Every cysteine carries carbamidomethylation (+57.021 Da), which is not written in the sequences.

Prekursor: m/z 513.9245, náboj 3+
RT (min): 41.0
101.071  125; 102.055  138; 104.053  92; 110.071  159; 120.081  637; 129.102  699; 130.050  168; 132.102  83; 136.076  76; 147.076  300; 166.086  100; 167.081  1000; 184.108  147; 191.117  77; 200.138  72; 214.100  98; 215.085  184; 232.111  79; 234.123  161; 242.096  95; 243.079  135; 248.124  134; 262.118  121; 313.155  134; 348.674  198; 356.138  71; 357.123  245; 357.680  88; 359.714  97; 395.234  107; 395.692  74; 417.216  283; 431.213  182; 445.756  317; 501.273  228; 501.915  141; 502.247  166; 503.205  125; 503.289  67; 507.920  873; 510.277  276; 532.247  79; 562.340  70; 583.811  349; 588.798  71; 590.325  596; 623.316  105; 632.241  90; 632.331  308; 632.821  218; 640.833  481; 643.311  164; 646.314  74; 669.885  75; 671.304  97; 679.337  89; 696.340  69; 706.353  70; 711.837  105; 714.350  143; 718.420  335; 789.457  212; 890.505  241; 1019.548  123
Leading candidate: QMNFETAKSRVTQ (99%)
Mods: none | Chemical formula: C64H106N20O22S | Monoisotopic mass: 1538.7511 Da | Share of listed intensity explained: 56% | Bond coverage: 11 of 12 | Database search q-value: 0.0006 | Precursor neutral mass: 1538.752 Da | Cleavage: one end was not made by the enzyme | Order not shown by the fragments: R10-V11
Fragment ions: 507.920: precursor-H2O^3, 120.081: imm(F), 590.325: y5, 640.833: y11^2, 583.811: y10^2, 718.420: y6, 445.756: y8^2, 147.076: y1, 510.277: y9^2, 357.123: b3-NH3, 890.505: y8, 501.273: y9-H2O^2, 789.457: y7, 130.050: y1-NH3, 234.123: NF-CO internal, 102.055: imm(E), 243.079: b2-NH3, 248.124: y2, 101.071: a1, 503.205: b4-H2O, 1019.548: y9, 262.118: NF internal, 395.234: y7^2, 359.714: y6^2, 242.096: b2-H2O, 104.053: imm(M), 232.111: a2, 200.138: AK internal, 356.138: b3-H2O, 706.353: y12^2, 503.289: y4

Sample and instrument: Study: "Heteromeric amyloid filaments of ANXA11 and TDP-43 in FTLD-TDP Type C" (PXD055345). Source organism: Homo sapiens. Experimental condition: material: prefrontal cortex, sarkosyl-insoluble filament extract; clinical group: FTLD-TDP type C; extract: sarkosyl-insoluble, chymotrypsin digest; fraction: 4. The sample was digested using chymotrypsin. Spectra were acquired by HCD fragmentation; the instrument was Q Exactive Plus.